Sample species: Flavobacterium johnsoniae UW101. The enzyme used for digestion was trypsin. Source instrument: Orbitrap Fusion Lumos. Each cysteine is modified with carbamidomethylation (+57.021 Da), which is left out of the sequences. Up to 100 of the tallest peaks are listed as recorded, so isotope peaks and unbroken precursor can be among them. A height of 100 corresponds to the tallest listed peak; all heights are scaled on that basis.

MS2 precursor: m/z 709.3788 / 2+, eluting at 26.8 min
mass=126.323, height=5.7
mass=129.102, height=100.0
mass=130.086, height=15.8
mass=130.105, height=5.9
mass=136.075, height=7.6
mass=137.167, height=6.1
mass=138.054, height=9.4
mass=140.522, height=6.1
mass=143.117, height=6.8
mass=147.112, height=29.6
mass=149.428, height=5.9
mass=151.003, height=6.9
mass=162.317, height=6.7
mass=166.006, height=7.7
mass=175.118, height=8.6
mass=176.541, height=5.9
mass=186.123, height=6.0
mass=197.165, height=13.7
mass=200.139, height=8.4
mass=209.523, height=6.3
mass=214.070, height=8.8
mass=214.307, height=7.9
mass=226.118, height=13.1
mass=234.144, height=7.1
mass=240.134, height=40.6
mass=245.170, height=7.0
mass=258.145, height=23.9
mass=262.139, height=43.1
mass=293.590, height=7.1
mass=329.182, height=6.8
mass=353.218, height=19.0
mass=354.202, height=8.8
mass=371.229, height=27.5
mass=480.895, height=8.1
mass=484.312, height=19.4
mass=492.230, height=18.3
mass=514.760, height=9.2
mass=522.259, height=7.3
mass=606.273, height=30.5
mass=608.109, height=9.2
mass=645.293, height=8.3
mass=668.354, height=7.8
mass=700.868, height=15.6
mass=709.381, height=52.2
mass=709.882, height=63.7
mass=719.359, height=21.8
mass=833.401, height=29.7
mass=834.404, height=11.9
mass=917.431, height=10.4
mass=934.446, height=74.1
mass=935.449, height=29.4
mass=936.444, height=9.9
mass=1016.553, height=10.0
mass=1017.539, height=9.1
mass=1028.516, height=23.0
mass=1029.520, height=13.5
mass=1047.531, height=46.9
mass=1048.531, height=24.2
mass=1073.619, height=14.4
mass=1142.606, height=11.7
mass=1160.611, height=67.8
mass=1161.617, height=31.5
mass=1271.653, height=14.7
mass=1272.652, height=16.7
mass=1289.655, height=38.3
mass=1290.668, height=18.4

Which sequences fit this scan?
- KELLTNINTEDK (secure)

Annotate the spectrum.
129.102 y(1)-H2O+, 934.446 y(8)+, 1160.611 y(10)+, 709.882 parent++ isotope, 709.381 parent++, 1047.531 y(9)+, 262.139 y(2)+, 240.134 b(2)-H2O+, 1289.655 y(11)+, 1161.617 y(10)+ isotope, 606.273 y(5)+, 833.401 y(7)+, 147.112 y(1)+, 935.449 y(8)+ isotope, 371.229 b(3)+, 1048.531 y(9)+ isotope, 258.145 b(2)+, 719.359 y(6)+, 484.312 b(4)+, 353.218 b(3)-H2O+, 1290.668 y(11)+ isotope, 492.230 y(4)+, 1272.652 b(11)+ isotope, 130.086 y(1)-NH3+, 700.868 parent-NH3++, 1271.653 b(11)+, 834.404 y(7)+ isotope, 1142.606 y(10)-H2O+, 354.202 b(3)-NH3+, 329.182 LTN internal, 130.105 y(1)-H2O+ isotope

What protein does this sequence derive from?
N-acetylmuramic acid 6-phosphate etherase (murQ, A5FAF8), residues 23 to 34.